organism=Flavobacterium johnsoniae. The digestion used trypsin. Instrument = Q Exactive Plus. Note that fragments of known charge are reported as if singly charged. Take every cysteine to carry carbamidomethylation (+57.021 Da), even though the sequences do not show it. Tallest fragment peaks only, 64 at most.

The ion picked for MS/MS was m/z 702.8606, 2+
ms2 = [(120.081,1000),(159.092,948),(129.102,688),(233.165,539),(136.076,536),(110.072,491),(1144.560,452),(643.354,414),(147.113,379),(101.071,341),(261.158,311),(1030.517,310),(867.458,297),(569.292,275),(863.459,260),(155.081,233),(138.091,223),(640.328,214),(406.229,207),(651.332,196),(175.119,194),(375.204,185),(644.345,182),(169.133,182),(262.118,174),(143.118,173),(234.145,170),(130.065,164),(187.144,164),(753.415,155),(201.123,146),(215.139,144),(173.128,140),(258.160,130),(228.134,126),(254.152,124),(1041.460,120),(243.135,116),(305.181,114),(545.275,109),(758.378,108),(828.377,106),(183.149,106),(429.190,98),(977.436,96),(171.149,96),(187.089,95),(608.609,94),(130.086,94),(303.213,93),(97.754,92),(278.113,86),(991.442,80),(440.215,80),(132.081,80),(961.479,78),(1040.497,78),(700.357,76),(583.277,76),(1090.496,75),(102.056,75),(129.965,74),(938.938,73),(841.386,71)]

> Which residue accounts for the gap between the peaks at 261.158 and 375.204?
The two peaks differ by 114.046; this matches asparagine (N), residue mass 114.043.

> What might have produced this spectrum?
LFNYNLAYTASK
Confidence: secure
Competing matches: none close

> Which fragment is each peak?
120.081 -> immonium F, 129.102 -> y1-H2O+, 130.086 -> y1-NH3+, 136.076 -> immonium Y, 147.113 -> y1+, 233.165 -> a2+, 234.145 -> y2+, 261.158 -> b2+, 305.181 -> y3+, 375.204 -> b3+, 406.229 -> y4+, 569.292 -> y5+, 640.328 -> y6+, 753.415 -> y7+, 867.458 -> y8+, 1030.517 -> y9+, 1144.560 -> y10+

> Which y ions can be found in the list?
y1, y2, y3, y4, y5, y6, y7, y8, y9 and y10.